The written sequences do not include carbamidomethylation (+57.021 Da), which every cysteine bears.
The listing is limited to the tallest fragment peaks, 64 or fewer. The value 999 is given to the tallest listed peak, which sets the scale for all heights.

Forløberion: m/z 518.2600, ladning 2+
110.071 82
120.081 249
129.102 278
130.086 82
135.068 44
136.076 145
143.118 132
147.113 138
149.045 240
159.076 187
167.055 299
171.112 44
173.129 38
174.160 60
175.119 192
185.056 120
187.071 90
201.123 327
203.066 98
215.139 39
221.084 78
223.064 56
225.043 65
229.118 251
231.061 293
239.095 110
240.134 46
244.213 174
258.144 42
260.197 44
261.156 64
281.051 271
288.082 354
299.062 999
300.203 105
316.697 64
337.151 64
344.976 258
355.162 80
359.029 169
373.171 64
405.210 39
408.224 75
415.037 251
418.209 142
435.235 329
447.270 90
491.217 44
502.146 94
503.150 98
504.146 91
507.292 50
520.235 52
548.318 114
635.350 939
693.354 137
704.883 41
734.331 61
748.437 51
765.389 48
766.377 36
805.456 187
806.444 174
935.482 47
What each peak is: 175.119 -> y1 | 435.235 -> y3 | 548.318 -> y4 | 635.350 -> y5 | 748.437 -> y6 | 805.456 -> y7 | 231.061 -> b2 | 288.082 -> b3 | 418.209 -> y3-NH3 | 203.066 -> a2 | 240.134 -> internal GIS-H2O | 258.144 -> internal GIS | 373.171 -> internal DGIS | 136.076 -> Imm-Y
Hits:
- DDGISIPYR (confidence 99%)
Modifications: none
Molecular formula: C45H70N12O16
Calculated mass: 1034.5033 Da
Protein: Protein arginine N-methyltransferase (EHI_158560, C4M7H0)
Position in protein: 414-422
Taxon: Entamoeba histolytica
Precursor neutral mass: 1034.505 Da
Stretches of unproven order: P7-Y8

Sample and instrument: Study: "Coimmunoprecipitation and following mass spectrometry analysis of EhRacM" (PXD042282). The sample was sourced from Entamoeba histolytica HM-1:IMSS. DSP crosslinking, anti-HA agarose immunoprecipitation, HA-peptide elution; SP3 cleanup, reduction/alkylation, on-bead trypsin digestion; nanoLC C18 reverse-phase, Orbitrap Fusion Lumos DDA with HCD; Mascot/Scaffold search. The sample: strain: HM-1:IMSS; material: trophozoites; genotype: HA-EhRacM overexpression; treatment: DSP crosslinking; medium: BIS medium; extract: anti-HA co-immunoprecipitation eluate. Proteolysis was carried out with trypsin. Measurements were performed with Orbitrap Fusion Lumos as the instrument.